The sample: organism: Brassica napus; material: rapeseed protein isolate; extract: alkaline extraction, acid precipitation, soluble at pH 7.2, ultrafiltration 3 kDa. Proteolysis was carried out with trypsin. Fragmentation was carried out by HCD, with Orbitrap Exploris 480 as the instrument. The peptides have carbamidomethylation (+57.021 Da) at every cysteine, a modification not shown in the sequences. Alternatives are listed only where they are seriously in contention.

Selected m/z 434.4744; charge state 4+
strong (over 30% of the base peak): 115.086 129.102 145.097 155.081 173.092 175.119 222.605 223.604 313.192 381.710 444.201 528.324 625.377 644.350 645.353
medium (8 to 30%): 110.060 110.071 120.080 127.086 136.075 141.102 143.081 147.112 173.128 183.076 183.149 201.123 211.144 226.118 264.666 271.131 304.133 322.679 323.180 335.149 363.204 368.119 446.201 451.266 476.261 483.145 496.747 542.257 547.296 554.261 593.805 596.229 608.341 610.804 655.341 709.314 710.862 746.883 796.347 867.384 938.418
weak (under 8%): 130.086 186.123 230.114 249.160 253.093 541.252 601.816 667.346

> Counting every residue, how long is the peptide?
A total of 16 residues.

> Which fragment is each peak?
175.119 → y(1) +R
528.324 → y(4) +PQK
264.666 → y(4)++
625.377 → y(5) +P
313.192 → y(5)++
496.747 → y(8)++ +HDD
554.261 → y(9)++ +D
610.804 → y(10)++ +L
667.346 → y(11)++ +L
710.862 → y(12)++ +S
173.092 → b(2) +AT
155.081 → b(2)-H2O
226.118 → b(3)-H2O
145.097 → a(2)
230.114 → AAS internal
368.119 → DHD internal
451.266 → PPQK internal
483.145 → DHDD internal
110.071 → imm(H)

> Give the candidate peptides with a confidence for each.
ATAASLLDHDDPPQKR
Confidence: firm
Next best: nothing close

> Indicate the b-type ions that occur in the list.
b2.

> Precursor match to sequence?
The theoretical value, m/z 434.4747, yields a relative error of -0.7 ppm.

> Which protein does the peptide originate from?
Amine oxidase (HID58_048148, A0ABQ8B199, Brassica napus), residues 618 to 633 (shared; other genes: 6).

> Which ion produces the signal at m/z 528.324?
m/z 528.324 is assigned as y(4), that is, the last 4 residues (PQKR), charge 1+.